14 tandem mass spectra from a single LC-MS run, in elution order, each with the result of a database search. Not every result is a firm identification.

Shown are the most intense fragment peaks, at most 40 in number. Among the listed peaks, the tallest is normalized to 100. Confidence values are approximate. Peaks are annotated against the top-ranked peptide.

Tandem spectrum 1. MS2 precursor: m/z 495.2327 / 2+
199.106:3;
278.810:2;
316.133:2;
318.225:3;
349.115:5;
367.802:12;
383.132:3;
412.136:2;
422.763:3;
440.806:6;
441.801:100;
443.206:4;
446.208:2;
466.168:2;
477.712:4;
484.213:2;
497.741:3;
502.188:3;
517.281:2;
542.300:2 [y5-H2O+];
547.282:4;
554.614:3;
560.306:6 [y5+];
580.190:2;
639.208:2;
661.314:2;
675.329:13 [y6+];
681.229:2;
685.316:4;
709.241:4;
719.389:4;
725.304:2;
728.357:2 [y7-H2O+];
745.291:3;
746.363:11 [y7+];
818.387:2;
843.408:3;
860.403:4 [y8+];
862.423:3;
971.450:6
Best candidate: ENADENAVK
Confidence in the match: 0.99
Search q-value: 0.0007 | Protein's organism: Flavobacterium johnsoniae | Precursor neutral mass: 988.451 Da

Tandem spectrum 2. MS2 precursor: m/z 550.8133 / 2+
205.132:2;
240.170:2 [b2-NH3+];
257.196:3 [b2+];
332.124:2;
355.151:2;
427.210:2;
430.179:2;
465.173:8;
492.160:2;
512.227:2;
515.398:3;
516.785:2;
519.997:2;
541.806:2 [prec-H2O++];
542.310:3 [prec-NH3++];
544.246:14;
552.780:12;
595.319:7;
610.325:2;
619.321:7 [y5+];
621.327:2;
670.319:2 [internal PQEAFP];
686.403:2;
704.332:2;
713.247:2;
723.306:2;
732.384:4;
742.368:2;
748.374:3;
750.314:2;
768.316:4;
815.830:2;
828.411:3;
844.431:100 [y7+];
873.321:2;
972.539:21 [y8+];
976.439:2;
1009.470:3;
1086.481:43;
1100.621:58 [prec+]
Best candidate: KKPQEAFPR
Confidence in the match: 0.90
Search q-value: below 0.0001 | Precursor neutral mass: 1099.612 Da

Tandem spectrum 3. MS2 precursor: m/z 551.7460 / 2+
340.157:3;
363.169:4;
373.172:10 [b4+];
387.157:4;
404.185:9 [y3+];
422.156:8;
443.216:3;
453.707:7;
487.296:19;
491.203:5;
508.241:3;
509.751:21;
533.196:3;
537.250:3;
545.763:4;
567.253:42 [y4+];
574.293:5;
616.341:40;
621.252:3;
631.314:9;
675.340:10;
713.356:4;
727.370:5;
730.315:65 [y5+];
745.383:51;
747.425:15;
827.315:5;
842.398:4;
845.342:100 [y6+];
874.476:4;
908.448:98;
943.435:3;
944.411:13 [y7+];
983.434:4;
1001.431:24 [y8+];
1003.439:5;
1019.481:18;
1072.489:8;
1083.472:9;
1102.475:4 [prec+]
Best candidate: TGVDYYNDR
Confidence in the match: 0.99
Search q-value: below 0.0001 | Precursor neutral mass: 1101.477 Da

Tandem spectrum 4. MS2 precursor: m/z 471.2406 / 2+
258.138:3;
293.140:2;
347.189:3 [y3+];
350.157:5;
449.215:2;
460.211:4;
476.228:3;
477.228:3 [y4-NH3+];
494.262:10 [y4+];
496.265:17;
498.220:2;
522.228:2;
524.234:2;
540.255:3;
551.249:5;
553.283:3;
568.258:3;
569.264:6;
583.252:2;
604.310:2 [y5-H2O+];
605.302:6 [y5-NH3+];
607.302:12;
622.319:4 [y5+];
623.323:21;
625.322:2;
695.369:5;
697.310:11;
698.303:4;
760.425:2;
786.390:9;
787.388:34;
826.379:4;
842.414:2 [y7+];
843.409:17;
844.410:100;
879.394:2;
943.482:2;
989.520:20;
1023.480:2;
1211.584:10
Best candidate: VGYQFAEK
Confidence in the match: 0.90
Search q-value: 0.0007 | Protein's organism: Flavobacterium johnsoniae | Precursor neutral mass: 940.467 Da

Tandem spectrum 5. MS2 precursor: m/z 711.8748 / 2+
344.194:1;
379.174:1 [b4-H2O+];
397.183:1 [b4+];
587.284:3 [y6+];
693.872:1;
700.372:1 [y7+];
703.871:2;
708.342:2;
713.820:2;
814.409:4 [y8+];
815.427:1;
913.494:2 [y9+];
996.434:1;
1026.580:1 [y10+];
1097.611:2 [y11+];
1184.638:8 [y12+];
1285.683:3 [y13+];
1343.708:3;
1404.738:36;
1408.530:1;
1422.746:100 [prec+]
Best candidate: HTSALVNINGSPGR
Confidence in the match: 0.90
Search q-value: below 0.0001 | Precursor neutral mass: 1421.735 Da

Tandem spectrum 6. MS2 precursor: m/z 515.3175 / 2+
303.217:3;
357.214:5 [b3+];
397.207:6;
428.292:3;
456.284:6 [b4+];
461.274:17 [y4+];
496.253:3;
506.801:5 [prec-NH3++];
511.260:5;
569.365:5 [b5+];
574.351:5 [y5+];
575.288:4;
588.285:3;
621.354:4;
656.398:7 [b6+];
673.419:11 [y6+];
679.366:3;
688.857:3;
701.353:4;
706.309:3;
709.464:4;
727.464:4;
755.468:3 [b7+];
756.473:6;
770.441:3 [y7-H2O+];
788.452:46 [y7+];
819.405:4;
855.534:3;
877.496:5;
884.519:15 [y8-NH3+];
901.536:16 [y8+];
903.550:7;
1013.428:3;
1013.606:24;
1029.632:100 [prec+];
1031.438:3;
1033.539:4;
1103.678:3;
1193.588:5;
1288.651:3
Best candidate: KLDVISVQK
Confidence in the match: 0.99
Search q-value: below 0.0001 | Protein's organism: Flavobacterium johnsoniae | Precursor neutral mass: 1028.620 Da

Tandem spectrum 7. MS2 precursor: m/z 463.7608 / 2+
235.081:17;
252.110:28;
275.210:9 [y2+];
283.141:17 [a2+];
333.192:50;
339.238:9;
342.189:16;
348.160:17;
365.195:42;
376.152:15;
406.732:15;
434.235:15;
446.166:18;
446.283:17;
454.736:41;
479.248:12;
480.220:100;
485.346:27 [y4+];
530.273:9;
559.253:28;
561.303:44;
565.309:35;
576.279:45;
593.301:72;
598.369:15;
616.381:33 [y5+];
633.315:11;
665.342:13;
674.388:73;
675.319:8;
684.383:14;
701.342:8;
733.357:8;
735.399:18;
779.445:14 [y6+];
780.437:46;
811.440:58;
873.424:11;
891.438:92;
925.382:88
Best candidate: FYMPLKK
Confidence in the match: 0.90
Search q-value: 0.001 | Protein's organism: Flavobacterium johnsoniae | Precursor neutral mass: 925.507 Da
Likely co-fragmented peptide: NHLDLWK (2+, m/z 463.25): b2+ 252.110; y2+ 333.192; b3+ 365.195; b4+ 480.220; y4+ 561.303; b5+ 593.301; y5+ 674.388

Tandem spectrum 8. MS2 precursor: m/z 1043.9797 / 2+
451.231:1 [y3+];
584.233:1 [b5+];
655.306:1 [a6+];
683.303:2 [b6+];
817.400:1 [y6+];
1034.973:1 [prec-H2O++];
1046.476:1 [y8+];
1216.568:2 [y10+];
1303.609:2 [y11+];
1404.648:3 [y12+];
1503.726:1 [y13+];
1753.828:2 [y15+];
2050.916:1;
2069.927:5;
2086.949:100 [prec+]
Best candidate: FGESYVTSGINDQTHFER
Confidence in the match: 0.90
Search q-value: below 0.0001 | Protein's organism: Flavobacterium johnsoniae | Precursor neutral mass: 2085.945 Da

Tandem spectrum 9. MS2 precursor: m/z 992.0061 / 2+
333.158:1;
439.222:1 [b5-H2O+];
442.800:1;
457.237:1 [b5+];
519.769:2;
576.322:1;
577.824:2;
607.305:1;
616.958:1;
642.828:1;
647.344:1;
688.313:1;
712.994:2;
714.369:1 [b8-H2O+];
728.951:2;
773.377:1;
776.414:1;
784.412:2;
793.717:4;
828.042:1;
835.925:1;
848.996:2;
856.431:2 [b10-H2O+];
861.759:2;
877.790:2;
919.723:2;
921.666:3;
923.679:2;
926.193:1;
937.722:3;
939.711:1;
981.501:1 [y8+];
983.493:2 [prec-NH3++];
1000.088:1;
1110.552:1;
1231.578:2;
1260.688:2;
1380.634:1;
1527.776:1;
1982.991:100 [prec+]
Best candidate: TVNAAFAGAAAGSIYEGEKR
Confidence in the match: 0.60
Precursor neutral mass: 1981.998 Da

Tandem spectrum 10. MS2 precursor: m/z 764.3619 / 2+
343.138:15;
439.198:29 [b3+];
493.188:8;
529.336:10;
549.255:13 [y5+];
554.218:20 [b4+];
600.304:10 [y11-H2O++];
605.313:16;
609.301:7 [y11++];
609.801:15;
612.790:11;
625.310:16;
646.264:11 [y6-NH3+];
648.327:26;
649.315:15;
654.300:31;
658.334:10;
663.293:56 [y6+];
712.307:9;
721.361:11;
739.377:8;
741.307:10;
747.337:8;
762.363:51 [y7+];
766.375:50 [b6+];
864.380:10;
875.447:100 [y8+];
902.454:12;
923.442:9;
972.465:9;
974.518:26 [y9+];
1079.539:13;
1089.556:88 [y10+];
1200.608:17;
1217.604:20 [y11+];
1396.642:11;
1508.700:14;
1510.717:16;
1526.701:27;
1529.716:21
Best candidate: YFQDVLVNSEEGK
Confidence in the match: 0.90
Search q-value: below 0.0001 | Protein's organism: Flavobacterium johnsoniae | Precursor neutral mass: 1526.709 Da

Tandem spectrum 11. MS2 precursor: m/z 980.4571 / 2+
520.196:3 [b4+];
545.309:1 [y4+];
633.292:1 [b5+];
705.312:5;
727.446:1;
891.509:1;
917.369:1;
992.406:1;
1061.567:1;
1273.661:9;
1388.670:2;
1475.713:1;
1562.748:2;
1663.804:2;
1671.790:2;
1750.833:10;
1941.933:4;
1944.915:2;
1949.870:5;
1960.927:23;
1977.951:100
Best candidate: NEFEIGENNPDGVLQER
Confidence in the match: 0.60
Precursor neutral mass: 1958.900 Da

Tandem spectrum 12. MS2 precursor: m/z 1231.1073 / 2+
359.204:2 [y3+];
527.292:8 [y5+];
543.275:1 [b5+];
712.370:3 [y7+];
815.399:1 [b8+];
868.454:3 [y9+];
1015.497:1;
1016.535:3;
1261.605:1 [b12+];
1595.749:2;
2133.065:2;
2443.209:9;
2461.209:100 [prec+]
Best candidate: VTEVNNGTGFIEGGAFGVGQPAPSR
Confidence in the match: 0.90
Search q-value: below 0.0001 | Precursor neutral mass: 2460.200 Da

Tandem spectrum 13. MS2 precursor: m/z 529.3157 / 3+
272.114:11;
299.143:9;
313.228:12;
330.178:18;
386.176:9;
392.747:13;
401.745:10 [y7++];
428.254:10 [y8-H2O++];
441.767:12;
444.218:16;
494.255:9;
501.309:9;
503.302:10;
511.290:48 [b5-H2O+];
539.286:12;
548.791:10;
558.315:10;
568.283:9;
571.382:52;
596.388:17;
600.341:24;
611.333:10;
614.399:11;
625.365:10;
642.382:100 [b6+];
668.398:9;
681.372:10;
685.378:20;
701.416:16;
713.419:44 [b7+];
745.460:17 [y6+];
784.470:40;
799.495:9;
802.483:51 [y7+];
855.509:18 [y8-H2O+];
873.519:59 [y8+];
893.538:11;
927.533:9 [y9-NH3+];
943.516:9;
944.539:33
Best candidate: KAESLIAAGTWVLVK
Confidence in the match: 0.90
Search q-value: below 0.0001 | Protein's organism: Flavobacterium johnsoniae | Precursor neutral mass: 1584.925 Da

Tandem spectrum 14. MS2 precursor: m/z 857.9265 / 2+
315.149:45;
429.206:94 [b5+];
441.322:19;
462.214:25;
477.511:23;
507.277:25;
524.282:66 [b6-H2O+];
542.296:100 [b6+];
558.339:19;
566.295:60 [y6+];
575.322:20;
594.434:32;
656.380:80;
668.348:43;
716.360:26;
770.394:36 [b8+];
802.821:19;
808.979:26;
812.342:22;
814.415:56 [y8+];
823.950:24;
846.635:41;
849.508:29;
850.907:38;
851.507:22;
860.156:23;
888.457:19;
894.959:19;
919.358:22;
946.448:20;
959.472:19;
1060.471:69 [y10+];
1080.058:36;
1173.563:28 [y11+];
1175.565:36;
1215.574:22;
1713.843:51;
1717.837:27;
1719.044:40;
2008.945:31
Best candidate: NGLGSILDMFTGGAFSK
Confidence in the match: 0.90
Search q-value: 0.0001 | Protein's organism: Flavobacterium johnsoniae | Precursor neutral mass: 1713.838 Da

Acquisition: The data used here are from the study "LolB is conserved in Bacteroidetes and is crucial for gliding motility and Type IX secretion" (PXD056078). The sample is from Flavobacterium johnsoniae. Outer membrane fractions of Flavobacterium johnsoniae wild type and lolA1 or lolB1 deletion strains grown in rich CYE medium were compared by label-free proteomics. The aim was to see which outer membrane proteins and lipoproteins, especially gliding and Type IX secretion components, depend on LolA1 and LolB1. Protein digestion was performed with trypsin. Source instrument: timsTOF Pro.